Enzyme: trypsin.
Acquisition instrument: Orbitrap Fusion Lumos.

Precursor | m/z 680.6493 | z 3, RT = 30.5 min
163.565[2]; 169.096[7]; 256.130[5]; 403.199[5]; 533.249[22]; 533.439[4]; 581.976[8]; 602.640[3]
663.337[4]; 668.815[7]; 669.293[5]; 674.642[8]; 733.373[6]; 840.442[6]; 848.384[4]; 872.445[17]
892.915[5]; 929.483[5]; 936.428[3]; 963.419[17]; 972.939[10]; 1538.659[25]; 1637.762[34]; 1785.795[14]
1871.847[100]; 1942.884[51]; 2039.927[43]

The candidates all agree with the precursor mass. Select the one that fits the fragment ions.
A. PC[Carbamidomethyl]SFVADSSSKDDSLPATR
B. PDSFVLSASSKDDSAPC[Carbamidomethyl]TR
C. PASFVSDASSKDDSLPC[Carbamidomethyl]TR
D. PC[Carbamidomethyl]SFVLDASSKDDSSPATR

C, sequence PASFVSDASSKDDSLPC[Carbamidomethyl]TR.

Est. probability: 0.99
Peak labels:
ion	m/z
y4	533.249
y6	733.373
y7	848.384
y8	963.419
y12 2+	668.815
y14	1538.659
y15	1637.762
y16 2+	892.915
y17	1871.847
y17 2+	936.428
y18	1942.884
b2	169.096
b3	256.130
b4	403.199
prec-H2O 3+	674.642
prec	2039.927